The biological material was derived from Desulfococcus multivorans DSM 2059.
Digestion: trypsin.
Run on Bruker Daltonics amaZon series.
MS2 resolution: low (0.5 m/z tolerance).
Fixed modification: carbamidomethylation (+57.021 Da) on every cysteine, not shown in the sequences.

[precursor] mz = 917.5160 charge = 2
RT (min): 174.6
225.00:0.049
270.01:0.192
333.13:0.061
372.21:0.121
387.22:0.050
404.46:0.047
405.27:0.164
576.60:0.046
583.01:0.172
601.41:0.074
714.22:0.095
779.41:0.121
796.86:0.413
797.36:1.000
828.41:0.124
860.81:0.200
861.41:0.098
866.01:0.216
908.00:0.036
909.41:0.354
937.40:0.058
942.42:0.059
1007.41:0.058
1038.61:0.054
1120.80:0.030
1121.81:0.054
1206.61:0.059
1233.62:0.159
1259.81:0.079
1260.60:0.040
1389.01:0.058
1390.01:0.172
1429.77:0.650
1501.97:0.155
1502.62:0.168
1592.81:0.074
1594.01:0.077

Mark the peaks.
333.13: y2 | 779.41: y6 | 1120.80: y9 | 1233.62: y10 | 1429.77: y12 | 1592.81: y13 | 797.36: y13^2+ | 860.81: y14^2+ | 405.27: b3 | 601.41: b5 | 714.22: b6 | 828.41: b7 | 942.42: b8 | 1259.81: b11 | 1501.97: b13 | 225.00: b2-NH3 | 387.22: b3-H2O | 1038.61: b9-NH3 | 909.41: prec-NH3^2+ | 1594.01: y13 M+1

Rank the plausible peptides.
1. LQYPVINNLGFEIWK	0.99

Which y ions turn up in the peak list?
y2, y6, y9, y10, y12, y13 and y14.

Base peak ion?
The peak at m/z 797.36 is the ion y13^2+, which here means the last 13 residues (YPVINNLGFEIWK), charge 2+.

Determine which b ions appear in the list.
b3, b5, b6, b7, b8, b11 and b13.

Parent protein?
CO dehydrogenase/acetyl-CoA synthase delta subunit, TIM barrel (dsmv_0558, S7UU38), residues 240 to 254.